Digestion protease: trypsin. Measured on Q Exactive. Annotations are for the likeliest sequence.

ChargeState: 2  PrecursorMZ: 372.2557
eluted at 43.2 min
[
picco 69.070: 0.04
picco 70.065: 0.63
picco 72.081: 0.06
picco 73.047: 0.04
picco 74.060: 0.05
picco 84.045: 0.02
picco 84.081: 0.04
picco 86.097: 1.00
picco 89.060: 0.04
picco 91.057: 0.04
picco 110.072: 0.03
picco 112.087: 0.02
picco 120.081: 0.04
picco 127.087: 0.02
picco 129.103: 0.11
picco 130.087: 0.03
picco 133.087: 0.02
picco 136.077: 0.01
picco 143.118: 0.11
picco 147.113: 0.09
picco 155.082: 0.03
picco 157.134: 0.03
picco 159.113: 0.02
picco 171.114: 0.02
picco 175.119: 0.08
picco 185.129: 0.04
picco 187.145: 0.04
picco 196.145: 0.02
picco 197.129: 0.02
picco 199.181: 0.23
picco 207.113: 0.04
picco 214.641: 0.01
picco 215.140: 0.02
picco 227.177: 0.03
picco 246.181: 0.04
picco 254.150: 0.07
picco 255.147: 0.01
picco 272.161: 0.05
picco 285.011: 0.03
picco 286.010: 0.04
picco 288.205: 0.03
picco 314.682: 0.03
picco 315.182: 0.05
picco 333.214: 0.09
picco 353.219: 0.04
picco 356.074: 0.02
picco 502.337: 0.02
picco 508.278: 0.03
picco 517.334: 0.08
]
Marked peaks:
Imm-L/I: 86.097
a2+: 199.181
y1-H2O+: 129.103
y1+: 147.113
y3+: 333.214
y5+: 517.334
internal ALS-H2O: 254.150
Imm-V: 72.081
internal ALS: 272.161
Imm-K-NH3: 84.081
internal IA: 185.129
y2+: 246.181
b2+: 227.177
y1-NH3+: 130.087
internal IA-CO: 157.134
y4-NH3++: 215.140
ID: IIALSVK
Certainty: 0.85
Modified residues: none; Formula: C35H66N8O9; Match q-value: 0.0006